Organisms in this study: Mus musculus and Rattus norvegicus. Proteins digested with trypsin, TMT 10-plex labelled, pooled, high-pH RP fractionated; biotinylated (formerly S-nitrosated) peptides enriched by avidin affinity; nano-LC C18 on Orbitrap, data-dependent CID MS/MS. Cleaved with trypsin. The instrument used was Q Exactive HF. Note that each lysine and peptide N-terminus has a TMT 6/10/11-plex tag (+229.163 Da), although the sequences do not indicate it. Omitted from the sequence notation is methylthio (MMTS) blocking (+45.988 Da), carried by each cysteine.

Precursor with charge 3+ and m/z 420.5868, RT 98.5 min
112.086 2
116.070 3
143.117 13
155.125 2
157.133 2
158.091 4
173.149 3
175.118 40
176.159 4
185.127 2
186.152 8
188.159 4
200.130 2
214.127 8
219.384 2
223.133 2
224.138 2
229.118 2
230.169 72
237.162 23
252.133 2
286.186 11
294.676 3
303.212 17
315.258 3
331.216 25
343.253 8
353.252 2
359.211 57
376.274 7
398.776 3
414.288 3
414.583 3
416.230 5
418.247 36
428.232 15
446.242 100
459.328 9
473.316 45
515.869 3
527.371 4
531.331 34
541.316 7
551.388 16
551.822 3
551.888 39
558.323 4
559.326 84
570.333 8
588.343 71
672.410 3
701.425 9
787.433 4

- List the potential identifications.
  ESLLVSVQR [highly likely, 95%]

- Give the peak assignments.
  175.12: y1, 588.34: y5, 294.68: y5^2+, 701.43: y6, 359.21: b1, 446.24: b2, 559.33: b3, 672.41: b4, 158.09: y1-NH3, 570.33: y5-H2O, 428.23: b2-H2O, 541.32: b3-H2O, 331.22: a1, 418.25: a2, 531.33: a3, 414.58: precursor-H2O^3+, 112.09: Imm-R-NH3, 230.17: whole tag

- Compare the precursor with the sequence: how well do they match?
  Referenced to the computed m/z of 420.5889, the error is -4.9 ppm.

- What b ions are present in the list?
  b1, b2, b3 and b4.

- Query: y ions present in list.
  y1, y5 and y6.

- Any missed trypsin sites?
  Zero.